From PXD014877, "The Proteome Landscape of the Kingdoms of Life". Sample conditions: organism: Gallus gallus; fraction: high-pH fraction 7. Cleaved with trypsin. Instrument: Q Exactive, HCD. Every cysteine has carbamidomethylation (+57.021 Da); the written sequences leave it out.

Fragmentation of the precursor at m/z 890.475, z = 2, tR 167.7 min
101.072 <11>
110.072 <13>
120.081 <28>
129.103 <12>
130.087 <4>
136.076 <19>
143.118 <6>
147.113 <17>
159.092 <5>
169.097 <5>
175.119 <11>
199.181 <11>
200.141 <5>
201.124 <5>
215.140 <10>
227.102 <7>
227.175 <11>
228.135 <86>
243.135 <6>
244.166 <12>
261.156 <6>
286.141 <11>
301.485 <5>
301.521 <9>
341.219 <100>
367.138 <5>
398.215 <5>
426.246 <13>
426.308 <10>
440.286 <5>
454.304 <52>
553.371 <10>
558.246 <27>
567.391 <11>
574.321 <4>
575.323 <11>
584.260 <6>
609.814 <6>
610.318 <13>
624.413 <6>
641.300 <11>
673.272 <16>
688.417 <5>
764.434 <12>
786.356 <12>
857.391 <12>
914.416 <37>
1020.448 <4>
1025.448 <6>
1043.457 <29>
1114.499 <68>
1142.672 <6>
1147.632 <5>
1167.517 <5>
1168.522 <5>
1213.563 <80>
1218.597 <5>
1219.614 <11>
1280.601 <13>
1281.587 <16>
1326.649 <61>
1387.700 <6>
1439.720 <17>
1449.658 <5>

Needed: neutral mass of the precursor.
The neutral mass is 1778.935 Da, from (m/z − 1.00728) × 2.

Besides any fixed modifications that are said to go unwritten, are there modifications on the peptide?
No modifications to list.

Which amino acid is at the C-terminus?
K = lysine.

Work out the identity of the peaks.
147.113 y1 +K | 261.156 y2 +N | 398.215 y3 +H | 558.246 y4 +C | 673.272 y5 +D | 786.356 y6 +I | 857.391 y7 +A | 914.416 y8 +G | 1043.457 y9 +E | 1114.499 y10 +A | 1213.563 y11 +V | 1326.649 y12 +I | 1439.720 y13 +I | 228.135 b2 +LN | 341.219 b3 +I | 454.304 b4 +I | 567.391 b5 +I | 129.103 y1-18 | 130.087 y1-17 | 1025.448 y9-18 | 200.141 a2 | 426.308 a4 | 199.181 int(II-28) | 227.175 int(II) | 110.072 immonium H

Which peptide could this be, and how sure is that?
LNIIIVAEGAIDCHNK
Probability: 0.99